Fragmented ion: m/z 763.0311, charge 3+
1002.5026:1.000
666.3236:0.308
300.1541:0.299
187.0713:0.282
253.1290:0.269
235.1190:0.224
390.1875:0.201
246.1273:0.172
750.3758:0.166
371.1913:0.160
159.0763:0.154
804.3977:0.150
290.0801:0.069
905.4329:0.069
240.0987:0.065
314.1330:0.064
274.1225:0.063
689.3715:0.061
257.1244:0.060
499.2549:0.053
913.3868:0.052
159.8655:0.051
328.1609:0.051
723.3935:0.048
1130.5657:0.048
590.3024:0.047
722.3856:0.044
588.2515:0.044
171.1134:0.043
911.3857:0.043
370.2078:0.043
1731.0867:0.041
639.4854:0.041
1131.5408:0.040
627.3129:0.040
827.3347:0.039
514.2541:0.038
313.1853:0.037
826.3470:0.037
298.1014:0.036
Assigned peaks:
- 253.1290: y(2) +PH
- 390.1875: y(3) +H
- 590.3024: y(5) +TV
- 689.3715: y(6) +V
- 804.3977: y(7) +D
- 1002.5026: y(9) +PT
- 1130.5657: y(11) +GA
- 187.0713: b(2) +DA
- 300.1541: b(3) +L
- 371.1913: b(4) +A
- 499.2549: b(5) +Q
- 627.3129: b(6) +Q
- 235.1190: y(2)-H2O
- 722.3856: b(7)-H2O
- 159.0763: a(2)
- 246.1273: int LC[Carbamidomethyl]-CO
- 257.1244: int QQ
- 274.1225: int LC[Carbamidomethyl]
- 290.0801: int C[Carbamidomethyl]E
- 313.1853: int LAQ
- 314.1330: int PTD
- 328.1609: int AQQ
- 370.2078: int QQL
Putative peptide: DALAQQLC[Carbamidomethyl]EQGAPTDVTVHPH - almost certain
Mods: carbamidomethylation on C8 | Theoretical neutral mass: 2286.0699 Da | Explained intensity: 76% | Cleavages seen: 12 of 20 | Observed mass: 2286.071 Da | Stretches of unproven order: D1-A2, L7-Q10, G11-A12, P13-T14, T17-V18, P20-H21

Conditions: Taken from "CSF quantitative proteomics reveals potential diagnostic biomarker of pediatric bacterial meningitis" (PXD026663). Derived from Homo sapiens. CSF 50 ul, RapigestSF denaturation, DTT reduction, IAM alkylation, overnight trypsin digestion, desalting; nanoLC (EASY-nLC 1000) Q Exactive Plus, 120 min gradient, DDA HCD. Conditions of this sample: material: cerebrospinal fluid. For digestion, trypsin was used. These are deconvoluted peaks, so an ion of higher charge, the precursor included, can appear at its 1+ m/z.